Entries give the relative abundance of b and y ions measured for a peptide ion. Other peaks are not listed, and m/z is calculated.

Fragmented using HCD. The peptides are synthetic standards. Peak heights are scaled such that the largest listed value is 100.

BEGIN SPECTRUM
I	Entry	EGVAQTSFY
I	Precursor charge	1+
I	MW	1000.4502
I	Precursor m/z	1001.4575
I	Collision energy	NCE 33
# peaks
182.0812 | 9 "y1"
187.0713 | 44 "b2"
286.1397 | 100 "b3"
329.1496 | 48 "y2"
357.1768 | 39 "b4"
485.2354 | 35 "b5"
517.2293 | 24 "y4"
586.2831 | 14 "b6"
645.2878 | 11 "y5"
673.3151 | 12 "b7"
END SPECTRUM

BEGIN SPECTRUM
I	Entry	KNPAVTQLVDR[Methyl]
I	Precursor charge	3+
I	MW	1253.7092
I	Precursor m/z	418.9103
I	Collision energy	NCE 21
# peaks
189.1346 | 18 "y1"
202.1186 | 2 "y3 2+"
206.1212 | 2 "b4 2+"
258.6606 | 7 "y4 2+"
304.1616 | 26 "y2"
306.1792 | 12 "b6 2+"
370.2085 | 7 "b7 2+"
373.2138 | 11 "y6 2+"
403.2299 | 97 "y3"
411.2350 | 27 "b4"
426.7505 | 7 "b8 2+"
510.3035 | 72 "b5"
516.3140 | 100 "y4"
611.3511 | 14 "b6"
644.3726 | 28 "y5"
739.4097 | 44 "b7"
745.4203 | 6 "y6"
852.4938 | 7 "b8"
END SPECTRUM

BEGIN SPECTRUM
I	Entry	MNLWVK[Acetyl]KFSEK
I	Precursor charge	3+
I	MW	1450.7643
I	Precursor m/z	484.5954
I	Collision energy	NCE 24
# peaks
147.1128 | 3 "y1"
246.0907 | 19 "b2"
319.6790 | 2 "y5 2+"
359.1747 | 4 "b3"
363.1874 | 2 "y3"
404.7318 | 5 "y6 2+"
454.2660 | 17 "y7 2+"
510.2558 | 5 "y4"
545.2541 | 1 "b4"
547.3057 | 40 "y8 2+"
603.8477 | 67 "y9 2+"
638.3508 | 5 "y5"
644.3225 | 2 "b5"
660.8691 | 100 "y10 2+"
808.4564 | 6 "y6"
907.5247 | 7 "y7"
1093.6040 | 4 "y8"
END SPECTRUM

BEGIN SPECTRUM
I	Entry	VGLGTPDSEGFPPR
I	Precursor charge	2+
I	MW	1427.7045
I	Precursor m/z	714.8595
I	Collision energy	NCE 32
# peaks
157.0972 | 5 "b2"
175.1190 | 15 "y1"
272.1717 | 5 "y2"
327.2027 | 3 "b4"
369.2245 | 28 "y3"
428.2504 | 3 "b5"
501.2380 | 13 "y9 2+"
516.2929 | 2 "y4"
551.7618 | 4 "y10 2+"
573.3143 | 13 "y5"
702.3569 | 2 "y6"
789.3890 | 23 "y7"
904.4159 | 8 "y8"
1001.4687 | 100 "y9"
1102.5164 | 9 "y10"
1159.5378 | 25 "y11"
1272.6219 | 3 "y12"
1329.6433 | 4 "y13"
END SPECTRUM

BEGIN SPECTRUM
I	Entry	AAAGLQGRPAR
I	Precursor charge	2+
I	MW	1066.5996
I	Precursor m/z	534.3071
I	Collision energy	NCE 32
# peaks
143.0815 | 67 "b2"
175.1190 | 100 "y1"
214.1186 | 15 "b3"
271.1401 | 54 "b4"
343.2088 | 80 "y3"
384.2242 | 21 "b5"
427.7514 | 21 "y8 2+"
463.2700 | 65 "y9 2+"
498.7885 | 17 "y10 2+"
725.4053 | 51 "b8"
893.4952 | 48 "b10"
END SPECTRUM

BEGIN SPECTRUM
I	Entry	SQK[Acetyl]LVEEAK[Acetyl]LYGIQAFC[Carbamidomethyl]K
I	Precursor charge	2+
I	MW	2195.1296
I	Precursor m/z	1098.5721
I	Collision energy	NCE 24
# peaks
147.1128 | 4 "y1"
216.0979 | 4 "b2"
307.1435 | 21 "y2"
386.2034 | 48 "b3"
454.2119 | 15 "y3"
499.2875 | 33 "b4"
525.2490 | 24 "y4"
598.3559 | 24 "b5"
653.3076 | 26 "y5"
727.3985 | 8 "b6"
766.3916 | 5 "y6"
823.4131 | 71 "y7"
856.4411 | 7 "b7"
927.4782 | 16 "b8"
986.4764 | 52 "y8"
1097.5837 | 26 "b9"
1099.5604 | 100 "y9"
1210.6677 | 19 "b10"
1269.6660 | 27 "y10"
1340.7031 | 35 "y11"
1373.7311 | 6 "b11"
1469.7457 | 8 "y12"
1598.7883 | 36 "y13"
1697.8567 | 16 "y14"
END SPECTRUM

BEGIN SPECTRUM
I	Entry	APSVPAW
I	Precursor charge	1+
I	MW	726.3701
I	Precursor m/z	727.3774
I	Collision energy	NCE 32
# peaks
169.0972 | 50 "b2"
205.0972 | 15 "y1"
256.1292 | 23 "b3"
276.1343 | 21 "y2"
355.1976 | 17 "b4"
373.1870 | 100 "y3"
452.2504 | 3 "b5"
472.2554 | 4 "y4"
523.2875 | 4 "b6"
END SPECTRUM

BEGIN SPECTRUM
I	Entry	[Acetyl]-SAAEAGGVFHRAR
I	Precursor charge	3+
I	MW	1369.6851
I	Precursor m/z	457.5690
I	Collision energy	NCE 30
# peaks
175.1190 | 10 "y1"
201.0870 | 21 "b2"
246.1561 | 2 "y2"
272.1241 | 21 "b3"
343.6959 | 4 "y5 2+"
393.2301 | 2 "y6 2+"
401.1667 | 4 "b4"
421.7408 | 5 "y7 2+"
450.2516 | 46 "y8 2+"
485.7701 | 100 "y9 2+"
550.2914 | 98 "y10 2+"
585.8100 | 64 "y11 2+"
621.3286 | 21 "y12 2+"
END SPECTRUM

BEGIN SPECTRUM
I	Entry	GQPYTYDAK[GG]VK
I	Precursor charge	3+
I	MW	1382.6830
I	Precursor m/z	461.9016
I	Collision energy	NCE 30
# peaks
147.1128 | 26 "y1"
186.0873 | 73 "b2"
246.1812 | 18 "y2"
280.1818 | 2 "y4 2+"
337.6952 | 2 "y5 2+"
446.2034 | 2 "b4"
488.3191 | 25 "y3"
551.2824 | 5 "y8 2+"
559.3562 | 42 "y4"
599.8088 | 39 "y9 2+"
674.3832 | 46 "y5"
837.4465 | 44 "y6"
938.4942 | 100 "y7"
1101.5575 | 38 "y8"
END SPECTRUM

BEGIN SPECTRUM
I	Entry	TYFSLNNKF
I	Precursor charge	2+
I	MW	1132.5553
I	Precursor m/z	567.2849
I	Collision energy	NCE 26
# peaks
166.0863 | 5 "y1"
265.1183 | 52 "b2"
294.1812 | 3 "y2"
408.2242 | 3 "y3"
412.1867 | 7 "b3"
435.2294 | 10 "y7 2+"
499.2187 | 2 "b4"
516.7611 | 4 "y8 2+"
522.2671 | 10 "y4"
635.3511 | 9 "y5"
722.3832 | 35 "y6"
840.3887 | 1 "b7"
869.4516 | 100 "y7"
968.4836 | 1 "b8"
1032.5149 | 3 "y8"
END SPECTRUM

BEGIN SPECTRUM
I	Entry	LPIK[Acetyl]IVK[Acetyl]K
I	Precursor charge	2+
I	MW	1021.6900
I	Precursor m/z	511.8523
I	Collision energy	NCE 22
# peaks
147.1128 | 8 "y1"
211.1441 | 9 "b2"
317.2183 | 6 "y2"
324.2282 | 4 "b3"
406.7838 | 12 "y6 2+"
416.2867 | 5 "y3"
455.3102 | 100 "y7 2+"
494.3337 | 7 "b4"
529.3708 | 8 "y4"
607.4178 | 5 "b5"
699.4763 | 14 "y5"
706.4861 | 4 "b6"
812.5604 | 17 "y6"
876.5917 | 10 "b7"
909.6132 | 8 "y7"
END SPECTRUM

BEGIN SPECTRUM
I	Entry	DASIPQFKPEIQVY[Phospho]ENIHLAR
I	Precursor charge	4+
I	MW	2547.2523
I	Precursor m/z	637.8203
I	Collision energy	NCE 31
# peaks
175.1190 | 8 "y1"
187.0713 | 19 "b2"
246.1561 | 5 "y2"
248.6532 | 4 "y4 2+"
274.1034 | 37 "b3"
305.1952 | 3 "y5 2+"
359.2401 | 8 "y3"
362.2166 | 2 "y6 2+"
387.1874 | 2 "b4"
496.2990 | 21 "y4"
548.2528 | 8 "y8 2+"
554.6064 | 4 "y13 3+"
597.3047 | 1 "y14 3+"
597.7870 | 12 "y9 2+"
609.3831 | 5 "y5"
612.2988 | 3 "b6"
613.8244 | 1 "b11 2+"
646.3275 | 4 "y15 3+"
661.8163 | 5 "y10 2+"
689.0137 | 7 "y16 3+"
718.3583 | 7 "y11 2+"
721.3647 | 100 "y17 3+"
723.4260 | 8 "y6"
727.3879 | 4 "b13 2+"
759.0593 | 2 "y18 3+"
831.4060 | 43 "y13 2+"
852.4686 | 10 "y7"
895.4535 | 10 "y14 2+"
968.9877 | 19 "y15 2+"
1033.0170 | 2 "y16 2+"
1081.5433 | 6 "y17 2+"
1095.4983 | 19 "y8"
1194.5667 | 11 "y9"
END SPECTRUM

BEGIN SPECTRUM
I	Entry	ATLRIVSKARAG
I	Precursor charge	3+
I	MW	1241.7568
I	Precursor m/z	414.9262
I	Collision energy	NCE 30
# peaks
173.0921 | 11 "b2"
221.6423 | 7 "b4 2+"
251.6584 | 4 "y5 2+"
295.1745 | 11 "y6 2+"
303.1775 | 3 "y3"
344.7086 | 2 "y7 2+"
374.2146 | 44 "y4"
401.2507 | 2 "y8 2+"
442.2773 | 21 "b4"
479.3012 | 11 "y9 2+"
502.3096 | 21 "y5"
535.8433 | 100 "y10 2+"
555.3613 | 29 "b5"
586.3671 | 97 "y11 2+"
589.3416 | 63 "y6"
654.4297 | 12 "b6"
688.4100 | 6 "y7"
741.4617 | 6 "b7"
801.4941 | 3 "y8"
END SPECTRUM

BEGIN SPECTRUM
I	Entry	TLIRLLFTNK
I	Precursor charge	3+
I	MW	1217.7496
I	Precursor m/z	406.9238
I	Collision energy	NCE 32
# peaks
147.1128 | 40 "y1"
215.1390 | 20 "b2"
242.6657 | 7 "b4 2+"
261.1557 | 39 "y2"
362.2034 | 28 "y3"
446.2742 | 7 "y7 2+"
484.3242 | 19 "b4"
502.8162 | 100 "y8 2+"
509.2718 | 26 "y4"
559.3582 | 31 "y9 2+"
597.4083 | 13 "b5"
622.3559 | 4 "y5"
710.4923 | 7 "b6"
735.4399 | 6 "y6"
857.5607 | 10 "b7"
END SPECTRUM